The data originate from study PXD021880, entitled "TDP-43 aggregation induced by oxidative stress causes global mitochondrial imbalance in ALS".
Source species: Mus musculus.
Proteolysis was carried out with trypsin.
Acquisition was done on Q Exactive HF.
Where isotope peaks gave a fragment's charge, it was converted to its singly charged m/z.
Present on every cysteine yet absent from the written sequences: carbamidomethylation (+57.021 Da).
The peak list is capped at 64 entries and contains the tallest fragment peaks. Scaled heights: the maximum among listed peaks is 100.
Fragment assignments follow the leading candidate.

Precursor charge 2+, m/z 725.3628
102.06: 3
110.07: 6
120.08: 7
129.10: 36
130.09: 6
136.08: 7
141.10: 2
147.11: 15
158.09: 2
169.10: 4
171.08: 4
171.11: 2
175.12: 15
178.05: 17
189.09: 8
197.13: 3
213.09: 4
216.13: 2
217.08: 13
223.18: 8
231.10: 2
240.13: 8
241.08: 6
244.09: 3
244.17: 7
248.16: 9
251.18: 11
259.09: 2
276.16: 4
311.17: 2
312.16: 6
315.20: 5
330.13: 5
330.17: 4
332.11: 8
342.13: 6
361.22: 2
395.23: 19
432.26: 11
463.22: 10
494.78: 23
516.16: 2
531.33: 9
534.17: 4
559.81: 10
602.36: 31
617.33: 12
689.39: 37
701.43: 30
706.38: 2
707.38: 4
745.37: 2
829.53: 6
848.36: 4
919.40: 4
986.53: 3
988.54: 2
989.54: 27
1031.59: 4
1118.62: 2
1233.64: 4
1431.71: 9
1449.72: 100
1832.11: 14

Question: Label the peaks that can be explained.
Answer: 1449.72 [precursor], 602.36 [y6], 701.43 [y7], 175.12 [y1], 217.08 [b2], 617.33 [y12++], 432.26 [y4], 559.81 [y11++], 531.33 [y5], 189.09 [a2], 332.11 [b3], 829.53 [y8], 315.20 [int SKV], 1031.59 [y10], 534.17 [b5], 1233.64 [y12], 848.36 [b8], 919.40 [b9], 102.06 [immonium E], 361.22 [y3], 158.09 [y1-NH3], 516.16 [b5-H2O], 1118.62 [y11]

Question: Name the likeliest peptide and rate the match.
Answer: SEDSDSKVAVASVR
P(correct): 99%

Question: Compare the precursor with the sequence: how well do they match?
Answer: That is an error of +0.2 ppm, since the calculated m/z is 725.3626.

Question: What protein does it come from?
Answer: Ribosomal oxygenase 1 (Riox1, Q9JJF3), residues 65 to 78.